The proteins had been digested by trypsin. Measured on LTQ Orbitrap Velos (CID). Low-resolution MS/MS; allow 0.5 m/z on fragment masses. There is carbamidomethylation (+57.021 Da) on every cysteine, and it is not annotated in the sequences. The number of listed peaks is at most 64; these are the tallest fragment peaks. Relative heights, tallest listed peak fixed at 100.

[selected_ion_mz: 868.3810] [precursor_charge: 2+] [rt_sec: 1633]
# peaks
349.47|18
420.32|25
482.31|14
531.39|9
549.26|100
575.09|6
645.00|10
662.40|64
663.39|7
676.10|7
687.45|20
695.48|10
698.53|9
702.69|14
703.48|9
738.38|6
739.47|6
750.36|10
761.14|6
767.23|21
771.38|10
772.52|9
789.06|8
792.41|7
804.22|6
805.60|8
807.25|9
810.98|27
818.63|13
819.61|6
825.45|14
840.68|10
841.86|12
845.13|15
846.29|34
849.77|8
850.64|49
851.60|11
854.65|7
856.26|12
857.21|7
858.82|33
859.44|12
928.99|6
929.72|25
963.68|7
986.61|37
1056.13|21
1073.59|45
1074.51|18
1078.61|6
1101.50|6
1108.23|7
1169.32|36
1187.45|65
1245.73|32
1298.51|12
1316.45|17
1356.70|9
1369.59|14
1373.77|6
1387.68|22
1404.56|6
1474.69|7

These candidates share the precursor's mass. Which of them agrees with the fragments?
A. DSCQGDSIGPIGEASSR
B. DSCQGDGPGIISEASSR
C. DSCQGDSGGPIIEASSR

The answer is C.

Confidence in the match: 99%
Interpreted peaks: 420.32 -> y4+ | 531.39 -> y5-H2O+ or b5-NH3+ | 549.26 -> y5+ | 662.40 -> y6+ | 687.45 -> y14++ | 750.36 -> b7+ | 807.25 -> b8+ | 810.98 -> y16++ | 846.29 -> b9-H2O+ | 854.65 -> y8-H2O+ | 859.44 -> precursor-H2O++ | 929.72 -> y9+ | 986.61 -> y10+ | 1073.59 -> y11+ | 1074.51 -> b11+ | 1187.45 -> b12+ | 1245.73 -> y13+ | 1356.70 -> y14-NH3+ | 1369.59 -> b14-H2O+ | 1373.77 -> y14+ | 1387.68 -> b14+ | 1474.69 -> b15+